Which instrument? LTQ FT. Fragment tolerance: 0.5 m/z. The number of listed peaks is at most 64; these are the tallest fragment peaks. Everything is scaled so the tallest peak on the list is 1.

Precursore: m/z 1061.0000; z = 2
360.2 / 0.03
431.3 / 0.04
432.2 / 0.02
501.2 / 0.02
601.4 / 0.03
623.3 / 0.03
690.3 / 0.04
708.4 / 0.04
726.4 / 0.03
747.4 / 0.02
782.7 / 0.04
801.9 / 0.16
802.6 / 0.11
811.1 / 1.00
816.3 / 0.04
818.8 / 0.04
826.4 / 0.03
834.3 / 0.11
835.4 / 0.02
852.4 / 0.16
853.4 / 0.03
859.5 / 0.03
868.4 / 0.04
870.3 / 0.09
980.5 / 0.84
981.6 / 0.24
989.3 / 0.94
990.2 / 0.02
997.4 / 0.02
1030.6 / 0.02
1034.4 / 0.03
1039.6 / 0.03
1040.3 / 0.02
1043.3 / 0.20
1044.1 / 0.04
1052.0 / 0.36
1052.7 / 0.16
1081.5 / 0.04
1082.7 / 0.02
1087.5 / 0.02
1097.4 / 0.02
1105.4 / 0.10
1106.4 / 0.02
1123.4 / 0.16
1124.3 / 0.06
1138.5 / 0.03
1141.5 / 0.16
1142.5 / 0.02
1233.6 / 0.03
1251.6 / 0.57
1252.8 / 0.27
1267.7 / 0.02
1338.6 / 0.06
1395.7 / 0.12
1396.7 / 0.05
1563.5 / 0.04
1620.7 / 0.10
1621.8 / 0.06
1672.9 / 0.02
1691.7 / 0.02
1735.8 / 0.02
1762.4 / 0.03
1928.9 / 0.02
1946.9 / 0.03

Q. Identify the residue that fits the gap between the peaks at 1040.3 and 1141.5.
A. Here the gap is 101.2, a match for threonine (T) with its residue mass of 101.0.

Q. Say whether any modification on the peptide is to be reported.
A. Yes. Modification entry: oxidation on P3, oxidation on P8 and oxidation on P12.

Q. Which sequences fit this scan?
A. GSP(+15.99)GADGP(+15.99)AGAP(+15.99)GTPGPQGIAGQR
Reliability: 99%

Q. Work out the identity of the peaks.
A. 360.2 y3 | 431.3 y4 | 501.2 b6 | 601.4 y6 | 690.3 y15(2+) | 801.9 y18-H2O(2+) | 811.1 y18(2+) | 826.4 y8 | 852.4 b11-H2O | 853.4 b11-H2O M+1 | 868.4 y19(2+) | 870.3 b11 | 980.5 y10 | 981.6 y10 M+1 | 989.3 y22(2+) | 1040.3 b13 | 1052.0 parent-H2O(2+) | 1052.7 parent-NH3(2+) | 1081.5 y11 | 1123.4 b14-H2O | 1124.3 b14-H2O M+1 | 1138.5 y12 | 1141.5 b14 | 1142.5 b14 M+1 | 1233.6 y13-H2O | 1251.6 y13 | 1252.8 y13 M+1 | 1620.7 y18 | 1621.8 y18 M+1 | 1735.8 y19 | 1928.9 b23-H2O | 1946.9 b23

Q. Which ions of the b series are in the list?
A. b6, b11, b13, b14 and b23.

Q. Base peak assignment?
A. The peak at m/z 811.1 comes from y18(2+), that is, the last 18 residues (GPAGAPGTPGPQGIAGQR), charge 2+.

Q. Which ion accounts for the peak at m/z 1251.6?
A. The ion at m/z 1251.6 is y13, corresponding to the last 13 residues (PGTPGPQGIAGQR), charge 1+.

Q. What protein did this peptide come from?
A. Collagen alpha-1(I) chain (COL1A1, P02452), residues 935 to 958.